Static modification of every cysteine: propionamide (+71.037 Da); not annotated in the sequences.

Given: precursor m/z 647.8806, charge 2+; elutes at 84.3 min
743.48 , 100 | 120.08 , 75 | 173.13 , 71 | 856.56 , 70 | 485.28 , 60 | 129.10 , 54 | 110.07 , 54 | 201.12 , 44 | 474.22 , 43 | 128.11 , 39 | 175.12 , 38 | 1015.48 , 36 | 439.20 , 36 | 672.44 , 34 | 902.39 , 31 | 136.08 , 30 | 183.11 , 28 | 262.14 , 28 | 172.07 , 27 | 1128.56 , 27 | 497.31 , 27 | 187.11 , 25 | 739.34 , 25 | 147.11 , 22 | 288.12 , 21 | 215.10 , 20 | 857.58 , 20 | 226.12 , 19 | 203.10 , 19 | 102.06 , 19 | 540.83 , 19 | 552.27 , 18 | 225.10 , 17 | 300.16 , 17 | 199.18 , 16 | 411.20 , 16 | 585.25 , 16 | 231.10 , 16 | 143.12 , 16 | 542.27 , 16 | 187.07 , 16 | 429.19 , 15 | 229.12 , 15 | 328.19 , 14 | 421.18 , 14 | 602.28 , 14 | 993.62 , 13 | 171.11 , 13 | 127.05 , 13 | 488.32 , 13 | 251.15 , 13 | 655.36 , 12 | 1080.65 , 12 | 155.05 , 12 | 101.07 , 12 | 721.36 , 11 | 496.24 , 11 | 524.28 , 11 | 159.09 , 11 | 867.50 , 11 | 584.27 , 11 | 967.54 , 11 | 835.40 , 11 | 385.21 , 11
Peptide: DVSHLAALSLLR (confidence 99%)
Formula: C57H99N17O17
Matched intensity: 32%
Bond coverage: 7 of 11
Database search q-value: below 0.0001
Taxon: Homo sapiens
Precursor neutral mass: 1293.747 Da
Order not shown by the fragments: D1-V2, A7-L8, S9-L11
Fragment annotation: 110.07 H immonium; 175.12 y1; 187.11 a2; 215.10 b2; 411.20 a4; 421.18 b4-18; 439.20 b4; 488.32 y4; 497.31 y9^2; 524.28 a5; 540.83 y10^2; 552.27 b5; 672.44 y6; 743.48 y7; 856.56 y8; 993.62 y9; 1080.65 y10

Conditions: Taxon: Homo sapiens. Protein digestion was performed with trypsin. Acquisition: HCD on Q Exactive HF.